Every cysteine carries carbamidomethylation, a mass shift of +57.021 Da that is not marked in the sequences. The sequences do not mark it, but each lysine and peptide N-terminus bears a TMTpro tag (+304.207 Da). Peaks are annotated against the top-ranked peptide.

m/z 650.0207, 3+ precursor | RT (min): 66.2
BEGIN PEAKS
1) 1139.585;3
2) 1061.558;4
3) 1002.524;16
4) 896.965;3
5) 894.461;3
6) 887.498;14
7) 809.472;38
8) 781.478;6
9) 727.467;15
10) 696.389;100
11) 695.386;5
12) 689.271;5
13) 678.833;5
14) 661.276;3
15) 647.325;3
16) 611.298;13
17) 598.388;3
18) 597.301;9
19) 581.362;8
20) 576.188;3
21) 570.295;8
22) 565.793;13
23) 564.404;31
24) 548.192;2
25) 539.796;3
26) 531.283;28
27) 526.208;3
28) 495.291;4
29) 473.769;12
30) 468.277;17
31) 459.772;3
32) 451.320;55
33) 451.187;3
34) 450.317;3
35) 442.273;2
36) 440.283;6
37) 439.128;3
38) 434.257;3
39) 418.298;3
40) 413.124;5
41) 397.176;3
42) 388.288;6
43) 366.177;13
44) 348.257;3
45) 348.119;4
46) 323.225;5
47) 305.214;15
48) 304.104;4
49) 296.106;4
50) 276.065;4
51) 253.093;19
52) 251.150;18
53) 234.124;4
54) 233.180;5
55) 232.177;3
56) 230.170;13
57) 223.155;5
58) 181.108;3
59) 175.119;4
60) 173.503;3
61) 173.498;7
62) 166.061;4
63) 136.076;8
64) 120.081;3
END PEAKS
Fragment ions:
- y1 +K, 451.320
- y2 +L, 564.404
- y3 +Y, 727.467
- y4 +C, 887.498
- y5 +D, 1002.524
- y6 +H, 1139.585
- y6++, 570.295
- b1 +Y, 468.277
- b2 +L, 581.362
- b3 +D, 696.389
- b4 +L, 809.472
- b5++ +H, 473.769
- b6 +D, 1061.558
- b6++, 531.283
- b7++ +C, 611.298
- a1, 440.283
- a4, 781.478
- int(LH-CO), 223.155
- int(LH), 251.150
- int(HD), 253.093
- int(DC), 276.065
- int(DLH), 366.177
- int(HDC), 413.124
- int(DCY), 439.128
- int(LHDC), 526.208
- int(HDCY), 576.188
- Y immonium, 136.076
- whole tag, 305.214
Candidate sequences:
#1 YLDLHDCYLK (99%)
Modified residues: only the fixed ones
Theoretical neutral mass: 1947.0421 Da
Bonds covered: 9 of 9
Observed mass: 1947.040 Da

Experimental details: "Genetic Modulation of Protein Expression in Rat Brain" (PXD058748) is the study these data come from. Origin (species): Rattus norvegicus. Recorded for this sample: material: whole brain. Proteolysis was carried out with trypsin. These are HCD spectra acquired on Orbitrap Fusion.